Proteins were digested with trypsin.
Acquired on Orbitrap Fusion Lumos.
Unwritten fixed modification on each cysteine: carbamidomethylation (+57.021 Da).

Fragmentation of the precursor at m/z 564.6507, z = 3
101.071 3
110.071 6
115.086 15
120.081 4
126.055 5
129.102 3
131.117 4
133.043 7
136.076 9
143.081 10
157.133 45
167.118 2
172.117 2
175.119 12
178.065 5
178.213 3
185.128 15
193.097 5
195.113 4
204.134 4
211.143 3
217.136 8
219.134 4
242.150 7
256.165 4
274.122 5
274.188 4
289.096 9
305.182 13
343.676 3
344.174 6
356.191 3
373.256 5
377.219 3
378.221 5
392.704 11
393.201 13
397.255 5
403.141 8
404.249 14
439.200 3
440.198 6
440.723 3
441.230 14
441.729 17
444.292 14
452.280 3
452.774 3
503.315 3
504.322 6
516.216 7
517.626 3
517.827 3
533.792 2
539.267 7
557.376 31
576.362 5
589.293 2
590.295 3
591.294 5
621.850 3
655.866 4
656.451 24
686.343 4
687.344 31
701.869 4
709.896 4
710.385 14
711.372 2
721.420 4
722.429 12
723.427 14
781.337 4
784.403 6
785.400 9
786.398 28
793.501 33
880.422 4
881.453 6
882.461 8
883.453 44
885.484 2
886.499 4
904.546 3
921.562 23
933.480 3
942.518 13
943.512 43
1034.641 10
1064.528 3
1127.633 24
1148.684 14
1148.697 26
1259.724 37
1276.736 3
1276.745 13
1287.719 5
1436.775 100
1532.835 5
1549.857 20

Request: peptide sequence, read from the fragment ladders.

The precursor appears at m/z 564.6507 with charge 3+; its neutral mass is 1690.930 Da.

y series (read from the C-terminus; start 19.018, water plus a proton):
y1 175.119: +156.101 = R
y2 274.188: +99.069 = V
y3 373.256: +99.068 = V
y4 444.292: +71.036 = A
y5 557.376: +113.084 = L/I
y7 793.501: +236.125 = a gap, perhaps H + V
y8 921.562: +128.061 = Q
y9 1034.641: +113.079 = L/I
y10 1148.684: +114.043 = N
y11 1276.745: +128.061 = Q
y12 1436.775: +160.030 = C(+57.02)
y13 1549.857: +113.082 = L/I
Delta (MH+ - last y): 142.08 = a gap consistent with A + A

b ladder, starting at 1.007 for a proton, read from the N-terminus:
b2 143.081: +142.074 = a gap consistent with A + A
b3 256.165: +113.084 = L/I

The steps fix {142.074}LCQNLQ{236.125}LAVVR, where a mass stands for residues that they leave open. Mass does not tell L from I, so L stands for either.

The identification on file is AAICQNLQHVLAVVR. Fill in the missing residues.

AA weighs 142.074, for the gap of 142.074.
HV weighs 236.127, for the gap of 236.125.
Whole peptide: calculated 1690.930 Da, measured 1690.930.

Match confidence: 0.99
Labelled peaks: 175.119: y1 | 274.188: y2 | 373.256: y3 | 444.292: y4 | 557.376: y5 | 793.501: y7 | 397.255: y7++ | 921.562: y8 | 1034.641: y9 | 517.827: y9++ | 1148.684: y10 | 1276.745: y11 | 1436.775: y12 | 1549.857: y13 | 143.081: b2 | 256.165: b3 | 452.774: y8-NH3++ | 1259.724: y11-NH3 | 710.385: y12-NH3++ | 1532.835: y13-NH3 | 115.086: a2 | 356.191: internal QNL | 403.141: internal CQN | 101.071: imm(Q) | 110.071: imm(H) | 133.043: imm(C(cam))